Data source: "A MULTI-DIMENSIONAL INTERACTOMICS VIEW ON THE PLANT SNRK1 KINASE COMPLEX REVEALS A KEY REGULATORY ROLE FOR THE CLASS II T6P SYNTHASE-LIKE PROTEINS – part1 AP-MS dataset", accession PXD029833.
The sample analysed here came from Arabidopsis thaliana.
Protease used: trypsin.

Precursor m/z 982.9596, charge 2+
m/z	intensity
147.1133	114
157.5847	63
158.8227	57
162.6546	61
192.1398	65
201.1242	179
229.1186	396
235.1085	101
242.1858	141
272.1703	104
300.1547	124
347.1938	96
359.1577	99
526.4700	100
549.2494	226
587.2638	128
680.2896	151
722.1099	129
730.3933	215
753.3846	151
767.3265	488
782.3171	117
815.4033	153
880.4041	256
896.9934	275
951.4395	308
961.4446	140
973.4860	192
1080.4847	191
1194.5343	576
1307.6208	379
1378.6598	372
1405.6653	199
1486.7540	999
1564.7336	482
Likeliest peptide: VEATGEALNEALSMSDAEK
Assignment confidence: almost certain
Molecular formula: C80H133N21O34S
Calculated mass: 1963.9045 Da
Precursor mass error: +0.1 ppm
Explained intensity: 60%
From protein: Probable alpha,alpha-trehalose-phosphate synthase [UDP-forming] 7 (TPS7, Q9LMI0)
Stretches of unproven order: V1-E2, G5-E6, S15-D16, A17-E18
Peak assignments:
- y1, 147.11
- y3, 347.19
- y5, 549.25
- y6, 680.29
- y7, 767.33
- y8, 880.40
- y9, 951.44
- y10, 1080.48
- y11, 1194.53
- y12, 1307.62
- y13, 1378.66
- y15, 1564.73
- b2, 229.12
- b3, 300.15
- b6, 587.26
- b8-H2O, 753.38
- a2, 201.12
- internal EATG, 359.16